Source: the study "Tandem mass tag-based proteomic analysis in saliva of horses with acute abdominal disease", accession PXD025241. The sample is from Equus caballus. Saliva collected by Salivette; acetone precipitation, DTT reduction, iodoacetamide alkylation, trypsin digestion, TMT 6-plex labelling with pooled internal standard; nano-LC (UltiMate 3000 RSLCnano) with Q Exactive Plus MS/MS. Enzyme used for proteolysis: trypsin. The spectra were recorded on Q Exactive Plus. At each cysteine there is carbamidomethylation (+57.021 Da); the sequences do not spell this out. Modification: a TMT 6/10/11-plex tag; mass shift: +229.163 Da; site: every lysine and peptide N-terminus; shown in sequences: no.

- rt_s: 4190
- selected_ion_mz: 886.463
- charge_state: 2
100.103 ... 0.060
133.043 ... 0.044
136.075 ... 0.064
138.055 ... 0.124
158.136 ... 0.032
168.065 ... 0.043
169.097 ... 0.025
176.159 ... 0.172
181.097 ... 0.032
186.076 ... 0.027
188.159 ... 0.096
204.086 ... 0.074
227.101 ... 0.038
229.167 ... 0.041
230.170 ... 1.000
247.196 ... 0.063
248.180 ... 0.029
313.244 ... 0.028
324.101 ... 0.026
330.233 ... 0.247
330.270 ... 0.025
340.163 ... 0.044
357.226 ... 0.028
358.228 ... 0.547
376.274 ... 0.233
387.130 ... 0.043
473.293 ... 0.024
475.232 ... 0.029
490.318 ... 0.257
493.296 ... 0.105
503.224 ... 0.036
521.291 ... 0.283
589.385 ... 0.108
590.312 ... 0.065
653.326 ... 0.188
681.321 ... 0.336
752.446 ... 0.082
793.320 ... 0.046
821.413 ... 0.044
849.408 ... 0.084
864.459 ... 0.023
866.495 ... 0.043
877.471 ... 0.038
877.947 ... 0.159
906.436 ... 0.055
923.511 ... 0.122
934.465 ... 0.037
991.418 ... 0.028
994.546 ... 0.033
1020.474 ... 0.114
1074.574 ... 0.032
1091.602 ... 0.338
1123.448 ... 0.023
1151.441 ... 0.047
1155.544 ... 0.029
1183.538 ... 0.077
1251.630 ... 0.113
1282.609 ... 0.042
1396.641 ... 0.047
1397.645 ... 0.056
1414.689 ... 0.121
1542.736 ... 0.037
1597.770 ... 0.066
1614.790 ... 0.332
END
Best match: QYCPAGNYVNK, probability 0.99
Mods: only the fixed ones
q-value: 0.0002
Measured neutral mass: 1770.911 Da
Residues whose order the peaks leave open: none
Fragment assignments: immonium C(cam) at 133.043, immonium Y at 136.075, int. PA at 169.097, whole tag at 230.170, int. YC at 324.101, a1 at 330.233, int. PAGN at 340.163, b1 at 358.228, y1 at 376.274, y2-NH3 at 473.293, y2 at 490.318, a2 at 493.296, int. PAGNY at 503.224, b2 at 521.291, y3 at 589.385, a3 at 653.326, b3 at 681.321, y4 at 752.446, a5 at 821.413, b5 at 849.408, y5 at 866.495, p-NH3^2+ at 877.947, b6 at 906.436, y6 at 923.511, y7 at 994.546, b7 at 1020.474, y8-NH3 at 1074.574, y8 at 1091.602, a8 at 1155.544, b8 at 1183.538, y9 at 1251.630, b9 at 1282.609, b10 at 1396.641, b10 isotope at 1397.645, y10 at 1414.689